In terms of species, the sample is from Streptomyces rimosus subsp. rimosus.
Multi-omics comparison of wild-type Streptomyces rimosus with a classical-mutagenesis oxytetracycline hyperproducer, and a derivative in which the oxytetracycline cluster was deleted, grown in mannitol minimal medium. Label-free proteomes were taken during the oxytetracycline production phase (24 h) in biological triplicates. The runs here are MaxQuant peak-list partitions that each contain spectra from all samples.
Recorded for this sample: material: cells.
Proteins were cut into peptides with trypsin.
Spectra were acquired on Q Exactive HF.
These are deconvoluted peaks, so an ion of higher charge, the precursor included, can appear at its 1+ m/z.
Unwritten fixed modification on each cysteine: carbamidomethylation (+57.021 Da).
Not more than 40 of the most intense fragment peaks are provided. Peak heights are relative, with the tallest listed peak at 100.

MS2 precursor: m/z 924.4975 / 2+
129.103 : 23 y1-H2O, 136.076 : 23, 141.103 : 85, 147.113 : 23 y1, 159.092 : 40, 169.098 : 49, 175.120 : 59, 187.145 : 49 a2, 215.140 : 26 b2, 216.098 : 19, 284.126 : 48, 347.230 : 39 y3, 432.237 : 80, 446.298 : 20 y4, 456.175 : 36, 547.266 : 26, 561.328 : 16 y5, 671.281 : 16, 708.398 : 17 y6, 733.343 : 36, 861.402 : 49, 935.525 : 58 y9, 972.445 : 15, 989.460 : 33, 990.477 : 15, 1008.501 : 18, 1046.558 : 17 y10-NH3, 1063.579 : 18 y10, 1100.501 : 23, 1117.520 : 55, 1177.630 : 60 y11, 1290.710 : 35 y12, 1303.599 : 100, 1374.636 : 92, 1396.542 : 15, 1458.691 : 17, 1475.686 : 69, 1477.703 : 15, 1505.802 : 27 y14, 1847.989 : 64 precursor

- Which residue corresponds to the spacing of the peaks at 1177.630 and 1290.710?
  Delta = 113.080; match: leucine or isoleucine (L/I) (residue mass 113.084).

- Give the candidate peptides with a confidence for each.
  1. TLQSQLNQGGLFDVSLK (prob. 0.99)

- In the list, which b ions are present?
  b2.

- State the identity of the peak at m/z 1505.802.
  Assignment for m/z 1505.802: y14, i.e. the last 14 residues (SQLNQGGLFDVSLK), charge 1+.